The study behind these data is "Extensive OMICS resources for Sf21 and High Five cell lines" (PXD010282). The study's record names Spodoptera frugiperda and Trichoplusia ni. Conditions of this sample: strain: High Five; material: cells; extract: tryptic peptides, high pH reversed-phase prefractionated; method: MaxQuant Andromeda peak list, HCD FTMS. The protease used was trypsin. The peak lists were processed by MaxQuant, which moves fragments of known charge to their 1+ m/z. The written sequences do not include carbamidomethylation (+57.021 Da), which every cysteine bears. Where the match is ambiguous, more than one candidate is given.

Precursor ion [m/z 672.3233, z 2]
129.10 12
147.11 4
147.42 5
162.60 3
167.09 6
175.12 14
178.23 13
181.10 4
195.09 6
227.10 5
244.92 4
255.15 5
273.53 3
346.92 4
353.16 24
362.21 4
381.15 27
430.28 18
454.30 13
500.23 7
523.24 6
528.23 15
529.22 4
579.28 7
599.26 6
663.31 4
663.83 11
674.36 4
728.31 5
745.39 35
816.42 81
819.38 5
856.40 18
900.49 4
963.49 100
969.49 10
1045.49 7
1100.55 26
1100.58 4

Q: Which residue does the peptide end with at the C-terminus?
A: The residue is arginine (R).

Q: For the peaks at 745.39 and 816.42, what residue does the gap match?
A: A difference of 71.03 is observed; it matches alanine (A), residue mass 71.04.

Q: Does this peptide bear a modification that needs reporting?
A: Negative.

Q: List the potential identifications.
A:
- DAGHFAAEDIAAR: secure, 99%

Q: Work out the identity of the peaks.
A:
167.09  internal GH-28
175.12  y1
195.09  internal GH
353.16  a4
381.15  b4
430.28  y4
500.23  a5
528.23  b5
579.28  y11^2+
599.26  b6
663.31  prec-18^2+
674.36  y6
745.39  y7
816.42  y8
963.49  y9
1100.55  y10

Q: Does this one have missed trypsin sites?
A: There are none.

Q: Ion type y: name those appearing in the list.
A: y1, y4, y6, y7, y8, y9, y10 and y11.

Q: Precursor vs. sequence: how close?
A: The theoretical value, m/z 672.3206, yields a relative error of +4.1 ppm.